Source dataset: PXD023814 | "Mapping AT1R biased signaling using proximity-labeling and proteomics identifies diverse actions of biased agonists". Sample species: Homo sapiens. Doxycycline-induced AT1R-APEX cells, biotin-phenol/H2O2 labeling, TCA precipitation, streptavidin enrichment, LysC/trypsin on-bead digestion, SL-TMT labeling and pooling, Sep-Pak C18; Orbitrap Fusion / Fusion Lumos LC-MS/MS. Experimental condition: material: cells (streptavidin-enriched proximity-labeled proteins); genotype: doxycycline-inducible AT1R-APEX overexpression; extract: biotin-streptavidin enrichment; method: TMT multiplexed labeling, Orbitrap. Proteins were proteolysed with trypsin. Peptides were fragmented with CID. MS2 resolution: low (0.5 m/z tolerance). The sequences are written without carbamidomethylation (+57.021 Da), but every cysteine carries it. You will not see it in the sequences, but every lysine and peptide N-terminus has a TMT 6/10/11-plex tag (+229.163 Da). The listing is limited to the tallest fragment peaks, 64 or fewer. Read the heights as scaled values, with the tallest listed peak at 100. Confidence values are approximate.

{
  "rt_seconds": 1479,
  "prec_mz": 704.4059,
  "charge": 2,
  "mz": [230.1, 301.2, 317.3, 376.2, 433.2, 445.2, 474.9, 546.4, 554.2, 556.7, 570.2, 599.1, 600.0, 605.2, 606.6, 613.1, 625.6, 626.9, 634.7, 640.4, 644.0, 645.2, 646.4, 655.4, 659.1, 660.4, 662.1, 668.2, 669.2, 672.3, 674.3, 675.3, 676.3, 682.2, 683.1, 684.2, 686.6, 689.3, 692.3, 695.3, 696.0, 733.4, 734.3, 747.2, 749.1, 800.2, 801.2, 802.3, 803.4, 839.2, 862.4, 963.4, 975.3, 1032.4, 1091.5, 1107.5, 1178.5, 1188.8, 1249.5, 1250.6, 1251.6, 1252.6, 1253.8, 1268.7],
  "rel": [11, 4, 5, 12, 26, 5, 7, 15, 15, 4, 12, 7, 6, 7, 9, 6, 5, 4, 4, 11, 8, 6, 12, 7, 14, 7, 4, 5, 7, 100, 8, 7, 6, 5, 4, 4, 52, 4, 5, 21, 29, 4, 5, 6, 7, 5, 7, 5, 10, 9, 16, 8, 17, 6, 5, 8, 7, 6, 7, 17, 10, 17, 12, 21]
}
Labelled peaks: 317.3 b1, 376.2 y1, 433.2 y2, 445.2 b2, 546.4 y3, 605.2 b3, 662.1 b4, 695.3 prec-H2O²⁺, 749.1 b5, 803.4 y6, 862.4 b6, 963.4 y7, 975.3 b7, 1032.4 b8, 1091.5 y8
Top candidate: SQCGSLIGK
Match confidence: 98%
Monoisotopic mass: 1406.7957 Da
Precursor mass error: +1.1 ppm
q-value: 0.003
Precursor neutral mass: 1406.797 Da
Termini: one end was not made by the enzyme